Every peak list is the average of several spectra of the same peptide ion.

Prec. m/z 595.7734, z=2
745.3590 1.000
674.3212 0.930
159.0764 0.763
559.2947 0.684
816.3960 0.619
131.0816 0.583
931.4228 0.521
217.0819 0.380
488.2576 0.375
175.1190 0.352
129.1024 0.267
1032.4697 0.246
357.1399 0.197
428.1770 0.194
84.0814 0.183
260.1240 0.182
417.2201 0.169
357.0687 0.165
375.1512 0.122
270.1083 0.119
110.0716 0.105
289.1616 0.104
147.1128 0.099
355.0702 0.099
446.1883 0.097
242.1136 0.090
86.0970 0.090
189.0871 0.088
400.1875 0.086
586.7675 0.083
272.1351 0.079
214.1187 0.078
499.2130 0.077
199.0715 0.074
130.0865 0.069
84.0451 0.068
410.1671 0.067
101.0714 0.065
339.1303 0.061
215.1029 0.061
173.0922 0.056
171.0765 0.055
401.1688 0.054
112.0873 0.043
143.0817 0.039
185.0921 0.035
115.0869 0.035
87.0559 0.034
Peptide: SATDAAN(+0.98)AAQNR
Confidence in the match: 99%
PTMs: deamidation on N7
Elemental formula: C45H75N17O21
Calculated monoisotopic mass: 1189.5323 Da
Backbone bonds with an ion: 10 of 11
Source protein: Outer membrane protein assembly factor BamC (bamC, P0A903)
Peak labels: 84.0451 -> Q-NH3 immonium | 87.0559 -> N immonium | 101.0714 -> Q immonium | 112.0873 -> R-NH3 immonium | 115.0869 -> int(AA-CO) | 131.0816 -> a2 | 143.0817 -> int(AA) | 159.0764 -> b2 | 173.0922 -> int(AT) | 175.1190 -> y1 | 189.0871 -> int(TD-CO) | 199.0715 -> int(TD-H2O) | 217.0819 -> int(TD) | 242.1136 -> b3-H2O | 260.1240 -> b3 | 272.1351 -> y2-NH3 | 289.1616 -> y2 | 357.1399 -> b4-H2O | 375.1512 -> b4 | 417.2201 -> y3 | 428.1770 -> b5-H2O | 446.1883 -> b5 | 488.2576 -> y4 | 499.2130 -> b6-H2O | 559.2947 -> y5 | 586.7675 -> precursor-H2O^2+ | 674.3212 -> y6 | 745.3590 -> y7 | 816.3960 -> y8 | 931.4228 -> y9 | 1032.4697 -> y10

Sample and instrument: Sample organism: Escherichia coli. Fragmented by HCD.